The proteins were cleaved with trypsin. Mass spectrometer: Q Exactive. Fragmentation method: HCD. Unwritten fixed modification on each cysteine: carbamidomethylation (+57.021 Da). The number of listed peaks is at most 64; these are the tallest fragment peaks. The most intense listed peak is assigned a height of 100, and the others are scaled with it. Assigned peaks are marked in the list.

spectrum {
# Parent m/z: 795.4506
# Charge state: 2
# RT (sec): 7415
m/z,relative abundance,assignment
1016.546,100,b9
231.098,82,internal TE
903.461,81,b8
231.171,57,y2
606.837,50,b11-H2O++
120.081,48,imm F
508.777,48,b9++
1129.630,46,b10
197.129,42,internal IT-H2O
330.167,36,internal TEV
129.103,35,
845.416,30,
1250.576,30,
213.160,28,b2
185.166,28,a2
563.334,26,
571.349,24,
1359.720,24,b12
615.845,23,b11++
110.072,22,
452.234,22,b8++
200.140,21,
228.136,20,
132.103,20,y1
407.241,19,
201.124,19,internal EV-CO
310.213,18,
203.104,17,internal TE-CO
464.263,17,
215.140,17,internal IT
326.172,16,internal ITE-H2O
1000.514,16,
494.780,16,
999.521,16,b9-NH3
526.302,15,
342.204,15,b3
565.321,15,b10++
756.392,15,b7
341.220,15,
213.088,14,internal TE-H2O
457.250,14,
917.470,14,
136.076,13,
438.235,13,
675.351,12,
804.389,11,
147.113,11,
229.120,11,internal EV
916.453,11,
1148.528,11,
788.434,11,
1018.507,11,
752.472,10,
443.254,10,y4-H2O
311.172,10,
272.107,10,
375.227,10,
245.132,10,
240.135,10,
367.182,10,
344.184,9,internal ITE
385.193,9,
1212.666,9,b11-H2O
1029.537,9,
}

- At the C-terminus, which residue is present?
  L/I (leucine or isoleucine).

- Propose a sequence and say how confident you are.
  VLEKGDNFLITEVL
Assignment confidence: firm

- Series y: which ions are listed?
  y1 and y2.

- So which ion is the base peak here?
  At m/z 1016.546 the ion is b9, which denotes the first 9 residues (VLEKGDNFL), charge 1+.

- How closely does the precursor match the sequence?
  That is an error of +9.7 ppm, since the calculated m/z is 795.4429.